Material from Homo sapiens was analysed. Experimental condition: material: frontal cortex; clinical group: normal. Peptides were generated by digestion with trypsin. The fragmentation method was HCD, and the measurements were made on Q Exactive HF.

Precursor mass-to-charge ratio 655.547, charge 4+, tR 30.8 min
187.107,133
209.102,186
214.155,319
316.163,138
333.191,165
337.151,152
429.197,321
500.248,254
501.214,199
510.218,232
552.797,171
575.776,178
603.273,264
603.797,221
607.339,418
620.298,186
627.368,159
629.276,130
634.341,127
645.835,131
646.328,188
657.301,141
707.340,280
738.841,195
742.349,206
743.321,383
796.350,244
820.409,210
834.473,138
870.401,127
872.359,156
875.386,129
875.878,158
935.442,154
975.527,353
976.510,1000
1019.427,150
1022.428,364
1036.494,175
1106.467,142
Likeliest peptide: AIAH[Carbamidomethyl]YEQSADYYKGEESNSSANK (0.20); else [Carbamidomethyl]-AIAHYEQSADYYKGEESNSSANK (0.10); else something unlisted (0.70)
Precursor neutral mass: 2618.159 Da
Peak assignments (best match):
m/z 575.776: y11(2+)
m/z 603.273: y6-17
m/z 620.298: y6
m/z 657.301: y12(2+)
m/z 707.340: y7
m/z 738.841: y13(2+)
m/z 742.349: b6
m/z 796.350: y14(2+)
m/z 870.401: b7
m/z 875.386: y16(2+)
m/z 1022.428: y10